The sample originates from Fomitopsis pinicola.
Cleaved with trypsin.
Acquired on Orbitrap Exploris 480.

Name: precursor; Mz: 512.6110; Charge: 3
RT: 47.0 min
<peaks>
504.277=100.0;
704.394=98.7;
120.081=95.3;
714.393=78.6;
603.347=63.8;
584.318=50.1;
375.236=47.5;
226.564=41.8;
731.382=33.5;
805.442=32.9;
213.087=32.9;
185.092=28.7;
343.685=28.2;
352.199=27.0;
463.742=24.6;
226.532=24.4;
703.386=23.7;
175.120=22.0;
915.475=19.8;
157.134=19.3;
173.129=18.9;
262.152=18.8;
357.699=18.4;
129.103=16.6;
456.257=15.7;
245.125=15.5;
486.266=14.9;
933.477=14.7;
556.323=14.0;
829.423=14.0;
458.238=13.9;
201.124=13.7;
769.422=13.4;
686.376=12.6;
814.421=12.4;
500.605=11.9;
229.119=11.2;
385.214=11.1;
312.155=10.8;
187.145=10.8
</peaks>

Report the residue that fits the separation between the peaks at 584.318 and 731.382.
A residue mass of 147.068, that of phenylalanine (F), matches the observed gap of 147.064.

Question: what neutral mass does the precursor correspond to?
(m/z − 1.00728) × 3 = 1534.811 Da.

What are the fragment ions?
175.12 -> y1 +R; 262.15 -> y2 +S; 375.24 -> y3 +L; 504.28 -> y4 +E; 603.35 -> y5 +V; 704.39 -> y6 +T; 805.44 -> y7 +T; 456.26 -> b4; 584.32 -> b5 +Q; 731.38 -> b6 +F; 933.48 -> b8 +TT; 245.13 -> y2-NH3; 486.27 -> y4-H2O; 686.38 -> y6-H2O; 814.42 -> b7-H2O; 915.48 -> b8-H2O; 458.24 -> b8-H2O^2; 157.13 -> a2; 556.32 -> a5; 703.39 -> a6; 173.13 -> TV-CO internal; 201.12 -> TV internal; 229.12 -> VE internal; 120.08 -> immonium F

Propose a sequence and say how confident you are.
ALRDQFTTVELSR
Est. probability: 0.99
Not ruled out: none found